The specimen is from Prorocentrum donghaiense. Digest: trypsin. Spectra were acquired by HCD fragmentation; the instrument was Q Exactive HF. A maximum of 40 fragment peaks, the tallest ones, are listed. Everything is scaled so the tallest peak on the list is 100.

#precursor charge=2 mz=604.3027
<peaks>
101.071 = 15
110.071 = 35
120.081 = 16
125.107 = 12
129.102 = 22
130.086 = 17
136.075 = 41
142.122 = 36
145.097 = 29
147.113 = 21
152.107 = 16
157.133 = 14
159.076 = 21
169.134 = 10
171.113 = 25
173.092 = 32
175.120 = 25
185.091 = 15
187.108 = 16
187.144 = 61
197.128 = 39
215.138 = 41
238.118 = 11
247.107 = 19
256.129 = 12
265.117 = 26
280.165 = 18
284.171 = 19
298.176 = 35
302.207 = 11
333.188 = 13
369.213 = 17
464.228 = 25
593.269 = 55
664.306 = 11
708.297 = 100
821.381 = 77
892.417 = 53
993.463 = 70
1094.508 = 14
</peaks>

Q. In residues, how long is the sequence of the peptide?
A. A total of 11 residues.

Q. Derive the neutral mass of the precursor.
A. M = (m/z − 1.00728) × 2 = 1206.591 Da.

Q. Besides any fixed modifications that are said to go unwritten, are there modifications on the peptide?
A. No.

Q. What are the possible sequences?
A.
1. LTTAIDEMSAR: firm, 99%

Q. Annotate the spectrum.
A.
708.30: y6
821.38: y7
993.46: y9
187.14: a2
593.27: y5
892.42: y8
215.14: b2
197.13: b2-H2O
298.18: b3-H2O
173.09: int TA
145.10: int TA-CO
464.23: y4
175.12: y1
159.08: int SA
369.21: b4-H2O
1094.51: y10
333.19: y3